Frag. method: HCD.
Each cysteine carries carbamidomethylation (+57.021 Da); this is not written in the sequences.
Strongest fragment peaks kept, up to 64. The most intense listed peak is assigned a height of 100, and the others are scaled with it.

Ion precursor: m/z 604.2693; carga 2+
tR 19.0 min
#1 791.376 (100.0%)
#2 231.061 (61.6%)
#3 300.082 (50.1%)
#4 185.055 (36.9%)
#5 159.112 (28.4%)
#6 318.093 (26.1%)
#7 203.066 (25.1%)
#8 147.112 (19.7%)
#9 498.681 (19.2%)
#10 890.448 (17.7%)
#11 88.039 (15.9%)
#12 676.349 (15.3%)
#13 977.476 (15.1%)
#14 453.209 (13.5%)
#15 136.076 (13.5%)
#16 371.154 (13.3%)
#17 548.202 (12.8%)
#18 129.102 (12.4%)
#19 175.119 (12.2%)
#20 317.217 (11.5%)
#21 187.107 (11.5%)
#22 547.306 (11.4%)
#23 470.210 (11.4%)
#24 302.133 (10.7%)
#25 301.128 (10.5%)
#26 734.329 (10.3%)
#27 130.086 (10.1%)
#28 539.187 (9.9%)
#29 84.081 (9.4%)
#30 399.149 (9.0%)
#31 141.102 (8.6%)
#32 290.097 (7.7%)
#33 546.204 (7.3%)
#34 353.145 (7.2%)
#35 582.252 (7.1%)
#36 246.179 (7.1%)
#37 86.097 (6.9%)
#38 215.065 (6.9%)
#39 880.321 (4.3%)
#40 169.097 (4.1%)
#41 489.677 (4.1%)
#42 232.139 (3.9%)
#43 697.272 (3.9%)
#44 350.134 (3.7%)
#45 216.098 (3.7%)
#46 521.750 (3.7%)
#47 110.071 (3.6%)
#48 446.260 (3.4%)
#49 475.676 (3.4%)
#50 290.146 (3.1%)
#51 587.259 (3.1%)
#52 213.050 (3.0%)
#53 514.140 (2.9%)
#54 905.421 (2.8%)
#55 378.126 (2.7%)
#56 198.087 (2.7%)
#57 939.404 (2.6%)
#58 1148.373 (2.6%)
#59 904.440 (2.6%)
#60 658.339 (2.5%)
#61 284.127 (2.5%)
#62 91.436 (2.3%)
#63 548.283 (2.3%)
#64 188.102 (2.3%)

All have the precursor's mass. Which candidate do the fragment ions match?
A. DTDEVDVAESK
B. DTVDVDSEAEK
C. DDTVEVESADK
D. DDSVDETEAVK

It's D: DDSVDETEAVK. Matches (b and y ions) = 1 for A, 1 for B, 3 for C and 11 for D.

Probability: 0.99
Peak identities: y7 at 791.38 | b2 at 231.06 | b3-H2O at 300.08 | int. SV-CO at 159.11 | b3 at 318.09 | a2 at 203.07 | y1 at 147.11 | y8 at 890.45 | a1 at 88.04 | y6 at 676.35 | y9 at 977.48 | y1-H2O at 129.10 | y3 at 317.22 | int. SV at 187.11 | y5 at 547.31 | int. DSV at 302.13 | y1-NH3 at 130.09 | immonium K-NH3 at 84.08 | b4-H2O at 399.15 | a3 at 290.10 | y2 at 246.18 | int. SV-H2O at 169.10 | y4 at 446.26 | b2-H2O at 213.05 | y6-H2O at 658.34